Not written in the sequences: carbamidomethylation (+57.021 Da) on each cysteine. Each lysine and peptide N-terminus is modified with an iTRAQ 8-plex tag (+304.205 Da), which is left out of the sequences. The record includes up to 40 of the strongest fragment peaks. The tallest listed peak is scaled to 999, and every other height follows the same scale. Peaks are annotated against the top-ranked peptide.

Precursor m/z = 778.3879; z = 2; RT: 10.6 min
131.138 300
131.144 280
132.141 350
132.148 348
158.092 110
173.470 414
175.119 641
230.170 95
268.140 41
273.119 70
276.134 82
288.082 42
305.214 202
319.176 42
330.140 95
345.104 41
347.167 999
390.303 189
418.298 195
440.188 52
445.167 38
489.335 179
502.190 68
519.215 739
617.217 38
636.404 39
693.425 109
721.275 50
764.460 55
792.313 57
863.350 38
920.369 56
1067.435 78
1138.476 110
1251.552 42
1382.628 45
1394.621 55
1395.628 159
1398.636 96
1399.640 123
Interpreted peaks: {"y1": 175.119, "y3": 347.167, "y5": 519.215, "y7": 721.275, "y8": 792.313, "y9": 863.350, "y10": 920.369, "y11": 1067.435, "y12": 1138.476, "b1": 418.298, "b2": 489.335, "b3": 636.404, "b4": 693.425, "b5": 764.460, "y1-NH3": 158.092, "y2-NH3": 273.119, "y3-NH3": 330.140, "y4-NH3": 445.167, "y5-NH3": 502.190, "y6-NH3": 617.217, "a1": 390.303, "internal-AFG": 276.134, "internal-DGD": 288.082, "internal-DGDG": 345.104, "intact tag": 305.214}
Peptide: IAFGAASDGDGDR - 99%
Mods: only the fixed ones
Error: +2.0 ppm
Share of listed intensity explained: 64%
Cleavages seen: 9 of 12
Source protein: Phosphoglucomutase 1 (PGM1, P33401)
Species: Saccharomyces cerevisiae
Order not shown by the fragments: S7-D8, G9-D10, G11-D12

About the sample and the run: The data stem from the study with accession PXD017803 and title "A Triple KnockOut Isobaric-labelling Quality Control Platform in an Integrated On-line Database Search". The sample was sourced from Saccharomyces cerevisiae. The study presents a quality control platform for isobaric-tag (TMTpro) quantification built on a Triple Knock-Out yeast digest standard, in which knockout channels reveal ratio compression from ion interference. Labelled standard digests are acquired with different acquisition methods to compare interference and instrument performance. Digestion enzyme: trypsin. Frag. method: HCD.